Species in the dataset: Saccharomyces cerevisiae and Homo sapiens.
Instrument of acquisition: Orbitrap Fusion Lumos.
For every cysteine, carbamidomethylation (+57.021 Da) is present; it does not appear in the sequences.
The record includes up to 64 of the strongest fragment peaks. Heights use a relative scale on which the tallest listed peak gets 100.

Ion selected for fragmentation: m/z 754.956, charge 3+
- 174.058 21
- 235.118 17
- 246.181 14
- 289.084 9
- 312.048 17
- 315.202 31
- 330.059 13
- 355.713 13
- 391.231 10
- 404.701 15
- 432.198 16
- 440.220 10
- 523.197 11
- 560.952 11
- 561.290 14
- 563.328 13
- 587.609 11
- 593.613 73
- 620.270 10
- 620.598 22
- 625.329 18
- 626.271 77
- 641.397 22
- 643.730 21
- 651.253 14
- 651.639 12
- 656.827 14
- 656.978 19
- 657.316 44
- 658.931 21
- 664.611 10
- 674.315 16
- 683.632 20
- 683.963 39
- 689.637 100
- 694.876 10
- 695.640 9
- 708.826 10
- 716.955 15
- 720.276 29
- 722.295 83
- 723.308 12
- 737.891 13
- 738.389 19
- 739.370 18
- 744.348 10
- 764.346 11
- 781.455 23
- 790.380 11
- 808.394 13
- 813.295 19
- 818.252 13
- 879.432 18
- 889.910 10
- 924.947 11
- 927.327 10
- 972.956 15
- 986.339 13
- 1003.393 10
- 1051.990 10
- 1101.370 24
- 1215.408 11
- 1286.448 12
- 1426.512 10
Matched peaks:
- 174.058: b1+
- 246.181: y2+
- 289.084: b2+
- 315.202: y3-H3PO4+
- 404.701: y7-H3PO4++
- 440.220: y8-H3PO4++
- 523.197: b4+
- 641.397: y6-H3PO4+
- 643.730: b11++
- 651.253: b5+
- 658.931: y17+++
- 674.315: y13-H3PO4++
- 720.276: b6-H3PO4+
- 722.295: p-H3PO4+++
- 723.308: y13++
- 739.370: y6+
- 808.394: y7-H3PO4+
- 818.252: b6+
- 879.432: y8-H3PO4+
- 986.339: b8+
- 1003.393: b9-H3PO4+
- 1101.370: b9+
- 1215.408: b10+
- 1286.448: b11+
- 1426.512: b13-H3PO4+
Call: (ac)-MDPHQS(ph)PADNAAS(ph)PTKS(ph)VK, probability 0.95
PTMs: acetylation on the N-terminus, phosphorylation on S6, phosphorylation on S13 and phosphorylation on S17; Elemental formula: C84H138N25O40P3S; Monoisotopic mass: 2261.8466 Da; Cleavages seen: 11 of 18; Order not shown by the fragments: P3-H4, P7-A8, A12-S13, P14-S17, V18-K19